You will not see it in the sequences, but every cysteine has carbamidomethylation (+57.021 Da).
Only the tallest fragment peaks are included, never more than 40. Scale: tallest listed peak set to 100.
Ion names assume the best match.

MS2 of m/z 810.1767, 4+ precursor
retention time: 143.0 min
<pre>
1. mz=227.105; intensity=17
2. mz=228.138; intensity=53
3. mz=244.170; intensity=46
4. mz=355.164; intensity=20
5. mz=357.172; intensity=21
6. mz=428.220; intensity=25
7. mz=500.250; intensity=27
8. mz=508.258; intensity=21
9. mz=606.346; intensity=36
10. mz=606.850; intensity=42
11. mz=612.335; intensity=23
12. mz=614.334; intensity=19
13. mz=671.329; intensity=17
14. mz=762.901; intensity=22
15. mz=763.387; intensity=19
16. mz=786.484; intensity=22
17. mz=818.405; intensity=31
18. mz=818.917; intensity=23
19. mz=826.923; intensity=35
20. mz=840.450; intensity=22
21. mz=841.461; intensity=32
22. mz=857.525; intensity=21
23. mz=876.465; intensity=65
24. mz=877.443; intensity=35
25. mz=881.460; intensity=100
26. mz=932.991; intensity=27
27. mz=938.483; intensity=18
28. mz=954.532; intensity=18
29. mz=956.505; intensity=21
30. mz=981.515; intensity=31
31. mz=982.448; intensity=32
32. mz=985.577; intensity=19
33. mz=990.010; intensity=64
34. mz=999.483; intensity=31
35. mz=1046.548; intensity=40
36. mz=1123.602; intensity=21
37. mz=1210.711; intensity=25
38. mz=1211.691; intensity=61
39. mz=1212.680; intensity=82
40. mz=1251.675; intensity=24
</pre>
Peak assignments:
- 508.258: y4+
- 671.329: y5+ +Y
- 881.460: y7+ +PL
- 1123.602: y9+ +NK
- 1251.675: y10+ +Q
- 762.901: y12++ +CI
- 826.923: y13++ +Q
- 876.465: y14++ +V
- 932.991: y15++ +L
- 990.010: y16++ +N
- 1046.548: y17++ +L
- 999.483: b9+
- 500.250: b9++
- 818.405: y13-NH3++
- 981.515: y16-NH3++
- 982.448: b9-NH3+
- 228.138: internal LN
- 428.220: internal LENA
Putative IDs:
1) EVK[Carbamyl]GDLENAFLNLVQCIQNKPLYFADR - 40%
Neutral mass: 3236.678 Da

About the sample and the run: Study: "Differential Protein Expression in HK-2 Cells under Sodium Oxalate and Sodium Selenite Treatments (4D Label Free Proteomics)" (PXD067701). This sample is of Homo sapiens origin. Sample details: strain: HK-2; material: cells. The proteins underwent trypsin digestion. MS instrument: Q Exactive | fragmentation: HCD.